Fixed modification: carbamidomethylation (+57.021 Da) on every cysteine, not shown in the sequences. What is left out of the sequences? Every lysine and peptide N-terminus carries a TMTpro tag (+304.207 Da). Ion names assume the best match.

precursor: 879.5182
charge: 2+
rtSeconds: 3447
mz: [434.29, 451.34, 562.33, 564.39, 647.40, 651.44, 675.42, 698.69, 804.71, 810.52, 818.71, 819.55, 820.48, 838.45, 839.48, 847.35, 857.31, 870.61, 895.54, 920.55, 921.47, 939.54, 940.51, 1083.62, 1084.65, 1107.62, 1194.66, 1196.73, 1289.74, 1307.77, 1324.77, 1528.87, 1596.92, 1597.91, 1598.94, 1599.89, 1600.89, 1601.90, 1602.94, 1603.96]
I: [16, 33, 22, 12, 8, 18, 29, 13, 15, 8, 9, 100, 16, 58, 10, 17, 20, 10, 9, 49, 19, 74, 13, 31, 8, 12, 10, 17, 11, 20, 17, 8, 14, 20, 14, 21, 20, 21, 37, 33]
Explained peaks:
mz,ion
451.34,y1 +K
564.39,y2 +L
651.44,y3 +S
819.55,y5 +PA
920.55,y6 +T
1083.62,y7 +Y
1196.73,y8 +L
1324.77,y9 +Q
434.29,b1 +E
562.33,b2 +Q
675.42,b3 +L
838.45,b4 +Y
939.54,b5 +T
1107.62,b7 +PA
1194.66,b8 +S
1307.77,b9 +L
1289.74,b9-H2O
647.40,a3
810.52,a4
870.61,prec-H2O^2+
839.48,b4 isotope
940.51,b5 isotope
1084.65,y7 isotope
Candidate: EQLYTPASLK
Confidence: confident
Other candidates: none in contention
Elemental formula: C68[13C]14H134N14[15N]4O23 | Mass error: -0.1 ppm | Bond coverage: 8 of 9 | Protein match: OX-2 membrane glycoprotein (CD200, P41217)

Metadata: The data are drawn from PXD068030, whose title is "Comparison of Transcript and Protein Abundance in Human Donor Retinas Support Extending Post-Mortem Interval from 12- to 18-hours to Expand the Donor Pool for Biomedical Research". Source organism: Homo sapiens. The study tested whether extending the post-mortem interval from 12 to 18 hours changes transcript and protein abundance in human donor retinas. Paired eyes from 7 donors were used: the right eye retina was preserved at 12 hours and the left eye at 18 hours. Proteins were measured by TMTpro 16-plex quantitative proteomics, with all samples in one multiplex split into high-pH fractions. Conditions of this sample: material: retina (macular punch inferior to fovea); mixed in multiplex: post-mortem interval 12 h and 18 h, 7 donors; fraction: high pH fraction 29% acetonitrile. Peptides were produced with trypsin as the protease. Precursors were fragmented using CID; instrument: Orbitrap Eclipse. MS2 resolution: low (0.5 m/z tolerance).